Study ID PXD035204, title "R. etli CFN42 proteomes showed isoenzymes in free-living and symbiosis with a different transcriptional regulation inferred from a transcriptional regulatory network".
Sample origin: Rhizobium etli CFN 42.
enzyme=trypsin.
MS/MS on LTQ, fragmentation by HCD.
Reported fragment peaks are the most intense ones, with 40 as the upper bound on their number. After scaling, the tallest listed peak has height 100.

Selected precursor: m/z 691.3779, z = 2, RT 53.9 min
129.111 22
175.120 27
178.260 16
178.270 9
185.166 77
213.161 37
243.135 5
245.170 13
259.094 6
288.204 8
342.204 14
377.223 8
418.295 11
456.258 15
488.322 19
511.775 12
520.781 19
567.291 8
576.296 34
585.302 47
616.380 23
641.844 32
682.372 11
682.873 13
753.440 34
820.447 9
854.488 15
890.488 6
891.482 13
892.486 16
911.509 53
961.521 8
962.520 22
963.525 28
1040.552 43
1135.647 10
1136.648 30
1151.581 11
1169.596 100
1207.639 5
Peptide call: VIEEGTHQSLIR
Estimated probability: 99%
Could also be: -
Mods: none
Monoisotopic mass: 1380.7361 Da
Error: +3.7 ppm
Intensity explained: 75%
Cleavages seen: 10 of 11
Measured neutral mass: 1380.741 Da
Residues whose order the peaks leave open: S9-L10
Identified fragments:
129.111 22 none
175.120 27 y1
178.260 16 none
178.270 9 none
185.166 77 a2
213.161 37 b2
243.135 5 internal IE
245.170 13 none
259.094 6 internal EE
288.204 8 y2
342.204 14 b3
377.223 8 y6++
418.295 11 none
456.258 15 y8++
488.322 19 y4
511.775 12 y9-H2O++
520.781 19 y9++
567.291 8 none
576.296 34 y10-H2O++
585.302 47 y10++
616.380 23 y5
641.844 32 y11++
682.372 11 p-H2O++
682.873 13 p-H2O++ isotope
753.440 34 y6
820.447 9 none
854.488 15 y7
890.488 6 none
891.482 13 none
892.486 16 none
911.509 53 y8
961.521 8 none
962.520 22 none
963.525 28 none
1040.552 43 y9
1135.647 10 none
1136.648 30 none
1151.581 11 y10-H2O
1169.596 100 y10
1207.639 5 b11